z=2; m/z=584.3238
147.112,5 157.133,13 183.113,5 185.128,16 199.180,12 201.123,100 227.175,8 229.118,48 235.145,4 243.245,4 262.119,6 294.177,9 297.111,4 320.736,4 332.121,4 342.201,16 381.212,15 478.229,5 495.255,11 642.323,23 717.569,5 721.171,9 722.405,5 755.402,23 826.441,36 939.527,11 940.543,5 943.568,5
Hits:
1) DLLALFNSFK 0.99
Chemical formula: C56H86N12O15 | Calculated monoisotopic mass: 1166.6336 Da | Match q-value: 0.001 | Taxon: Homo sapiens
Assignments: {"201.12": "a2", "229.12": "b2", "826.44": "y7", "642.32": "y5", "755.40": "y6", "185.13": "internal-LA", "342.20": "b3", "381.21": "y3", "157.13": "internal-LA-CO", "199.18": "internal-LL-CO", "495.26": "y4", "939.53": "y8", "294.18": "y2", "227.18": "internal-LL", "262.12": "internal-FN", "147.11": "y1", "478.23": "y4-NH3"}

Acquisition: This sample is of Homo sapiens origin. The study tests a T2A self-cleaving peptide and a non-cleavable mutant as matched controls for TurboID proximity labeling, so that the protein of interest is present in both experimental and control setups. It is applied to find interactors of the glucocorticoid receptor and the SARS-CoV-2 nucleocapsid and NSP7 proteins in doxycycline-inducible human cells. Experimental condition: material: cells; extract: streptavidin pull-down of biotinylated proteins. Proteins were proteolysed with trypsin. Note that the instrument was Q Exactive HF. Fragment peaks have been charge-reduced to 1+ wherever their charge could be determined.